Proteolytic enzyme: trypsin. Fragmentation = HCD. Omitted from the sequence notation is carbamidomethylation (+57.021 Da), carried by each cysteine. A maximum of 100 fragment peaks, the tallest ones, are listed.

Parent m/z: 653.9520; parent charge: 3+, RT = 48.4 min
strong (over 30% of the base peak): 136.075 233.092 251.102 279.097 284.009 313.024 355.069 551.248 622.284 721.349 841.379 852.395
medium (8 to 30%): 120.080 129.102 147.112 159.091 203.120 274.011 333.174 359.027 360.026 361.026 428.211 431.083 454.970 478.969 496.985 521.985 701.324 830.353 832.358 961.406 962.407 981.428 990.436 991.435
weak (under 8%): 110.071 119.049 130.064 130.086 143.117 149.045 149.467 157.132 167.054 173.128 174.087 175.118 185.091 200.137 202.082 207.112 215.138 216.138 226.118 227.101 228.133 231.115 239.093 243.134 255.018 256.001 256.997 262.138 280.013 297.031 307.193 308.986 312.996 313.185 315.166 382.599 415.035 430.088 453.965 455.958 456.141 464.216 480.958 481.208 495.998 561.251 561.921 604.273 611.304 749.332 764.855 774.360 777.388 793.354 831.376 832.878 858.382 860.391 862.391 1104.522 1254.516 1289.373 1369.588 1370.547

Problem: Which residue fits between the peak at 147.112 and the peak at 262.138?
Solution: Observed 115.026, residue mass 115.027, matched to aspartate (D).

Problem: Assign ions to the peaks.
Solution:
147.112 y(1)
262.138 y(2)
333.174 y(3)
464.216 y(4)
551.248 y(5)
622.284 y(6)
721.349 y(7)
852.395 y(8)
981.428 y(9)
1369.588 y(12)
749.332 y(13)^2
841.379 y(15)^2
561.251 y(15)^3
279.097 b(2)
129.102 y(1)-H2O
130.086 y(1)-NH3
315.166 y(3)-H2O
604.273 y(6)-H2O
832.878 y(15)-NH3^2
961.406 b(8)-H2O
481.208 b(8)-H2O^2
251.102 a(2)
185.091 int(PS)
203.120 int(MV-CO)
231.115 int(MV)
313.185 int(PSK)
428.211 int(DPSK)
701.324 int(PSKDSW)
136.075 immonium Y
159.091 immonium W
962.407 b(8)-H2O iso1

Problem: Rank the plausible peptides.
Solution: YDPSKDSWEMVASMADK (99%)